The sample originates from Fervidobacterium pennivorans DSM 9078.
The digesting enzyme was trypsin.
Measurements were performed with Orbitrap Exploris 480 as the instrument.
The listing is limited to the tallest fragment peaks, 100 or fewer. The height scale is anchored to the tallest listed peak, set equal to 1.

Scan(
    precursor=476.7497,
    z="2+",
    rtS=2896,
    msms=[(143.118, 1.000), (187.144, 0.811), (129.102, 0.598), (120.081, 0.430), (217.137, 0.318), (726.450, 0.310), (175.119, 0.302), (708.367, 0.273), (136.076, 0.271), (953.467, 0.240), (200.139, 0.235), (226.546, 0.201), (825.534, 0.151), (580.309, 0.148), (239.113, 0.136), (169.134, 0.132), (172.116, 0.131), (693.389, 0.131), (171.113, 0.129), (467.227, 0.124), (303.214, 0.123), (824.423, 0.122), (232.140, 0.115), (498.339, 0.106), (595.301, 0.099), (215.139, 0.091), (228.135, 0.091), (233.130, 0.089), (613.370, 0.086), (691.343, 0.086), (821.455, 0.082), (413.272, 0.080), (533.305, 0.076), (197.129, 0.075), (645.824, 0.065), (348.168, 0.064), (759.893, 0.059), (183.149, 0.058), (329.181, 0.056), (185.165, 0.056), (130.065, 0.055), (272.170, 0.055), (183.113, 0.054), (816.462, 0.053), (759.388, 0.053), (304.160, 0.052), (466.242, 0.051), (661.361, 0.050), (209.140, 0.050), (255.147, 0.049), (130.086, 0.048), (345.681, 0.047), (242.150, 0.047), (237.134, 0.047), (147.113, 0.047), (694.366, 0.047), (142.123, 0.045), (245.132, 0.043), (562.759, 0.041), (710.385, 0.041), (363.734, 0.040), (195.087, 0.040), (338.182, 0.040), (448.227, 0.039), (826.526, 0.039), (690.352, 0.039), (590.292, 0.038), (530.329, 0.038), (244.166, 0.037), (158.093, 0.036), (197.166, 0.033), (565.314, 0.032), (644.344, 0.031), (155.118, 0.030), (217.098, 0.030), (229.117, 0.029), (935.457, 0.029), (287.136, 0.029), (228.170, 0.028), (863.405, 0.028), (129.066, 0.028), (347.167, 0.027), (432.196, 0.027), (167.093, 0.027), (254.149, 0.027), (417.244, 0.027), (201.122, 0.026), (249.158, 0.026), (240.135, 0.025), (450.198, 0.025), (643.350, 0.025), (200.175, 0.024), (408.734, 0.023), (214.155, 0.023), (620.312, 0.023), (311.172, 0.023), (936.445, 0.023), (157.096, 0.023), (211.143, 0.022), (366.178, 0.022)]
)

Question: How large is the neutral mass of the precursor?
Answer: It comes to 951.485 Da, via (m/z − 1.00728) × 2.

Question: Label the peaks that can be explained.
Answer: [(136.08, "immonium Y"), (158.09, "y1-NH3"), (175.12, "y1"), (217.14, "a2"), (245.13, "b2"), (287.14, "y2-NH3"), (304.16, "y2"), (345.68, "y5-H2O++"), (450.20, "y3-NH3"), (467.23, "y3"), (580.31, "y4"), (690.35, "y5-H2O"), (691.34, "y5-NH3"), (708.37, "y5"), (821.46, "y6")]

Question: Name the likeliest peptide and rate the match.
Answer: MLQLYER
How sure: high

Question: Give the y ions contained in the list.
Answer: y1, y2, y3, y4, y5 and y6.